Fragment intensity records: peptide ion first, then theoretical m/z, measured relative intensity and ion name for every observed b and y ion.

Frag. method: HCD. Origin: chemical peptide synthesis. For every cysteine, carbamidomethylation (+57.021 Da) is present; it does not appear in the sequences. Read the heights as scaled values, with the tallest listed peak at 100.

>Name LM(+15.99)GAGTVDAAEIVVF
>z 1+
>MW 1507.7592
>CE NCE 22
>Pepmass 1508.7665
1244.619 100 (b13) | 1343.688 80 (b14) | 1145.551 75 (b12) | 1032.467 40 (b11) | 903.424 17 (b10)
761.350 12 (b8) | 832.387 9 (b9) | 646.323 9 (b7) | 1248.647 7 (y13)

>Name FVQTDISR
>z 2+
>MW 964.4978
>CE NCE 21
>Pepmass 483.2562
719.368 100 (y6) | 247.144 47 (b2) | 591.310 40 (y5) | 360.188 32 (y6^2+) | 375.203 12 (b3)
490.262 9 (y4) | 262.151 8 (y2) | 409.722 7 (y7^2+) | 818.437 5 (y7) | 476.250 2 (b4)
175.119 1 (y1) | 704.361 1 (b6)

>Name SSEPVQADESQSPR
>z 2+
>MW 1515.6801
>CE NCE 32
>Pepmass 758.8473
607.294 100 (y11^2+) | 889.401 78 (y8) | 1017.460 74 (y9) | 818.364 48 (y7) | 1213.581 40 (y11)
703.337 27 (y6) | 574.294 24 (y5) | 500.235 23 (b5) | 359.204 20 (y3) | 272.172 18 (y2)
1116.528 16 (y10) | 175.071 10 (b2) | 509.233 9 (y9^2+) | 401.167 9 (b4) | 487.262 8 (y4)
304.114 6 (b3) | 175.119 4 (y1) | 558.768 3 (y10^2+) | 628.294 3 (b6) | 671.815 3 (y12^2+)
699.331 2 (b7) | 1342.623 1 (y12) | 943.400 1 (b9) | 814.358 1 (b8) | 409.686 1 (y7^2+)
1030.432 1 (b10)

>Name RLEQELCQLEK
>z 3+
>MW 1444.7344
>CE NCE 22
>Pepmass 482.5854
677.329 100 (y5) | 656.336 82 (b5) | 527.294 33 (b4) | 790.413 30 (y6) | 399.235 24 (b3)
328.672 18 (b5^2+) | 147.113 17 (y1) | 517.298 16 (y4) | 585.800 11 (b9^2+) | 264.150 10 (b4^2+)
339.168 10 (y5^2+) | 769.420 10 (b6) | 270.192 9 (b2) | 389.239 8 (y3) | 919.455 8 (y7)
395.710 7 (y6^2+) | 276.155 7 (y2) | 529.258 4 (b8^2+) | 460.231 3 (y7^2+)

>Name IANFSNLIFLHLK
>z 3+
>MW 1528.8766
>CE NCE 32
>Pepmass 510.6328
657.408 100 (y5) | 770.492 73 (y6) | 1084.651 52 (y9) | 397.256 51 (y3) | 185.128 45 (b2)
147.113 36 (y1) | 510.340 36 (y4) | 997.619 28 (y8) | 883.576 24 (y7) | 260.197 23 (y2)
708.904 21 (y12^2+) | 616.364 20 (y10^2+) | 647.315 20 (b6) | 760.399 13 (b7) | 673.385 12 (y11^2+)
299.171 12 (b3) | 1231.720 11 (y10) | 542.829 11 (y9^2+) | 329.208 7 (y5^2+) | 442.292 5 (y7^2+)
446.240 4 (b4) | 499.313 4 (y8^2+) | 1270.694 4 (b11) | 385.750 4 (y6^2+) | 533.272 3 (b5)

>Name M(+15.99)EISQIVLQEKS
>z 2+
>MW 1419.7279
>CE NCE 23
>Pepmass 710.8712
390.169 100 (b3) | 1031.573 88 (y9) | 277.085 79 (b2) | 604.330 68 (y5) | 703.398 53 (y6)
491.246 48 (y4) | 363.187 39 (y3) | 1144.657 37 (y10) | 718.344 34 (b6) | 817.412 33 (b7)
234.145 29 (y2) | 816.483 25 (y7) | 930.496 19 (b8) | 944.541 16 (y8) | 477.201 14 (b4)
1187.598 14 (b10) | 1058.555 13 (b9) | 605.260 12 (b5) | 658.350 8 (b11^2+) | 1273.700 4 (y11)
572.832 3 (y10^2+) | 516.290 1 (y9^2+) | 637.354 1 (y11^2+) | 472.774 1 (y8^2+) | 106.050 1 (y1)

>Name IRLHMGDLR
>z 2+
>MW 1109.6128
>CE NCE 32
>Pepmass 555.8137
175.119 100 (y1) | 823.424 57 (b7) | 936.508 30 (b8) | 421.221 8 (y7^2+) | 288.203 5 (y2)
728.351 2 (y6) | 499.272 2 (y8^2+)

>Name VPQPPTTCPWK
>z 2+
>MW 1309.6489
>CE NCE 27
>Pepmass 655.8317
986.476 100 (y8) | 493.742 41 (y8^2+) | 606.298 38 (y10^2+) | 325.187 17 (b3) | 889.424 15 (y7)
1114.535 10 (y9) | 197.128 9 (b2) | 445.215 8 (y7^2+) | 430.245 5 (y3) | 590.276 3 (y4)
881.419 3 (b8) | 147.113 3 (y1) | 422.240 3 (b4) | 691.323 2 (y5) | 792.371 1 (y6)
1211.588 1 (y10)

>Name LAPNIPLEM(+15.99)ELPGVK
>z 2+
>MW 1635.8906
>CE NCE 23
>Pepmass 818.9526
726.892 100 (y13^2+) | 1128.597 35 (y10) | 509.308 18 (b5) | 400.255 7 (y4) | 762.411 4 (y14^2+)
396.224 3 (b4) | 1237.650 2 (b11) | 564.802 2 (y10^2+) | 1241.681 2 (y11) | 621.344 1 (y11^2+)
918.460 1 (y8) | 1452.777 1 (y13) | 185.128 1 (b2) | 789.417 1 (y7) | 147.113 1 (y1)
513.340 1 (y5) | 1031.544 1 (y9) | 1355.724 1 (y12) | 719.445 1 (b7) | 606.361 1 (b6)
642.382 1 (y6) | 1490.792 1 (b14) | 848.488 1 (b8) | 1124.566 1 (b10) | 303.203 1 (y3)

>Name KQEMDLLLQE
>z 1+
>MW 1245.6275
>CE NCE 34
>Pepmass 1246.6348
745.355 100 (b6) | 632.271 96 (b5) | 858.439 86 (b7) | 386.203 41 (b3) | 517.244 34 (b4)
257.161 31 (b2) | 971.523 31 (b8) | 276.119 17 (y2) | 389.203 12 (y3)